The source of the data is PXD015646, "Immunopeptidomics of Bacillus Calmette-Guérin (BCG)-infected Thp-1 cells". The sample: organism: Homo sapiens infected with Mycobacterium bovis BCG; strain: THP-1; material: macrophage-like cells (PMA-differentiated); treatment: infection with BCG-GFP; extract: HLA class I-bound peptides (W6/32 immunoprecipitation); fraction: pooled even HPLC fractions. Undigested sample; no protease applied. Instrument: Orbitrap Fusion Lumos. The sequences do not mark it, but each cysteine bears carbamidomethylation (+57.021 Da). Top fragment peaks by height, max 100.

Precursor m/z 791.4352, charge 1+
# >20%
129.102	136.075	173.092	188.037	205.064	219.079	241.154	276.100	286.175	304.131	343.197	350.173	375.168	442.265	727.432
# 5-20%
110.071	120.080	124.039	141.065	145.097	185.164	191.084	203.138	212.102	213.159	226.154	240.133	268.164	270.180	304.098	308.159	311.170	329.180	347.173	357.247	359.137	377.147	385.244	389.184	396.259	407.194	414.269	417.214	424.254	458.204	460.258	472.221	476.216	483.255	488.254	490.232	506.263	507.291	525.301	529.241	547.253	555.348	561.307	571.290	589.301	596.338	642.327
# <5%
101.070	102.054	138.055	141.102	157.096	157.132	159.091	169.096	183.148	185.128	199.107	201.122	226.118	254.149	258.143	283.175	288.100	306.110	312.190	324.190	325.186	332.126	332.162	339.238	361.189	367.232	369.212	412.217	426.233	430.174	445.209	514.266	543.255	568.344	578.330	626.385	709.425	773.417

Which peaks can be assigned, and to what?
- a2, 145.097
- b2, 173.092
- y2-H2O, 185.128
- y2, 203.138
- internal IVG, 270.180
- internal GM(ox)A, 276.100
- b3, 286.175
- internal VGM(ox), 304.131
- y3-H2O, 332.162
- y4-CH4SO, 343.197
- y3, 350.173
- a4, 357.247
- b4-H2O, 367.232
- internal VGM(ox)A, 375.168
- b4, 385.244
- y4-H2O, 389.184
- y4, 407.194
- a5, 414.269
- internal IVGM(ox), 417.214
- b5-H2O, 424.254
- b5, 442.265
- y5, 506.263
- b6-CH4SO, 525.301
- y6-CH4SO, 555.348
- a6, 561.307
- b6-H2O, 571.290
- b6, 589.301
- b7-CH4SO, 596.338
- y7-CH4SO, 626.385
- b7-H2O, 642.327
- p-CH4SO, 727.432
- p-H2O, 773.417

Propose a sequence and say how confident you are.
TAIVGM(ox)AL
Confidence in the match: 99%

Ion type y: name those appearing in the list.
y2, y3, y4 and y5.

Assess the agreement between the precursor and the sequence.
By calculation the m/z is 791.4332, which means an error of +2.6 ppm.

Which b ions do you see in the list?
b2, b3, b4, b5 and b6.

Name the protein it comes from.
ATP-citrate synthase (ACLY, P53396, Homo sapiens), residues 412 to 419.